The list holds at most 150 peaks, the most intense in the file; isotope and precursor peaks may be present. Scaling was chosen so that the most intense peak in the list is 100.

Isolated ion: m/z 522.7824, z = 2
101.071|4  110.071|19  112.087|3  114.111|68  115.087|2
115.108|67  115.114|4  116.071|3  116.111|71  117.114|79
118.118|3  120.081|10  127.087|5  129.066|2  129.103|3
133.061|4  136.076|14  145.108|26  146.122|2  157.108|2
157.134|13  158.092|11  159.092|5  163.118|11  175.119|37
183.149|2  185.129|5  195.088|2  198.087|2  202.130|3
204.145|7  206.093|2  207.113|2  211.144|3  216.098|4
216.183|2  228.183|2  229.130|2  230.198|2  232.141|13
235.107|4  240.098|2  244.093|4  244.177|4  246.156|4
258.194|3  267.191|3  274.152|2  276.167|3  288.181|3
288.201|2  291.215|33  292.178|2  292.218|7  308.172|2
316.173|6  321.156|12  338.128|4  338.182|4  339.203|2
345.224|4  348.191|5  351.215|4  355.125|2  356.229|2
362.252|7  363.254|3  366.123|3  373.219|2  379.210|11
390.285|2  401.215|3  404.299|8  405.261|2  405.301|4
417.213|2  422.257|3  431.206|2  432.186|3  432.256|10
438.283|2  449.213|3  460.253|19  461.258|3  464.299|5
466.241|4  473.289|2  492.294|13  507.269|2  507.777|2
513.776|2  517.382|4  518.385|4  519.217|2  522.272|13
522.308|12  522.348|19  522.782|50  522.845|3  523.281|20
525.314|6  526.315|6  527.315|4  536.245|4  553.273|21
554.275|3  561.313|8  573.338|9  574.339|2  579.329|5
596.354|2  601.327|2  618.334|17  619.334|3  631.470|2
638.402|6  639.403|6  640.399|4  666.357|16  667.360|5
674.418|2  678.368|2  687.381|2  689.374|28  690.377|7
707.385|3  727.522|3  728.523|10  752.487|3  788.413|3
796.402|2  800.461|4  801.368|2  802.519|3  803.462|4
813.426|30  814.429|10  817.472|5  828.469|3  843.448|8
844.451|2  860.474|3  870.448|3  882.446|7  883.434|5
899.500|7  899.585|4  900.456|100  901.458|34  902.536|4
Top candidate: [+144.1021]-SFLSQYR
Match probability: 99%
Lower-ranked matches: none found
PTMs: an iTRAQ 4-plex tag on the N-terminus; Calculated mass: 1043.5522 Da; Mass error: -1.8 ppm; Matched intensity: 52%; Backbone bonds with an ion: 6 of 6; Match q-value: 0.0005; Precursor neutral mass: 1043.550 Da; Residues whose order the peaks leave open: none
Interpreted peaks:
ion	m/z
Imm-Q	101.07
Imm-R-NH3	112.09
reporter	114.11
reporter	115.11
reporter	115.11
reporter	116.11
reporter	117.11
reporter iso1	118.12
Imm-F	120.08
Imm-Y	136.08
intact tag	145.11
y1-H2O+	157.11
y1-NH3+	158.09
y1+	175.12
a1+	204.15
b1+	232.14
y2-NH3+	321.16
y2+	338.18
int FLS	348.19
a2+	351.22
b2+	379.21
y3-NH3+	449.21
a3+	464.30
y3+	466.24
b3+	492.29
prec-H2O++	513.78
prec++	522.78
prec++ iso1	523.28
y4-NH3+	536.25
y4+	553.27
y4+ iso1	554.28
b4-H2O+	561.31
b4+	579.33
y5+	666.36
y5+ iso1	667.36
b5-H2O+	689.37
b5-H2O+ iso1	690.38
b5+	707.39
y6-NH3+	796.40
y6+	813.43
y6+ iso1	814.43
b6+	870.45

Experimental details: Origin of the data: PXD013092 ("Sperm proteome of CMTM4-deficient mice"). Organism of origin: Mus musculus. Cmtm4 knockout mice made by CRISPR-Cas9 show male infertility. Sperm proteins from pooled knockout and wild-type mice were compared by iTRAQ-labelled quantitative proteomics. Conditions of this sample: material: sperm; itraq mix: Cmtm4 knockout and wild type. The peptides come from proteins digested with trypsin. Note that the instrument was Q Exactive.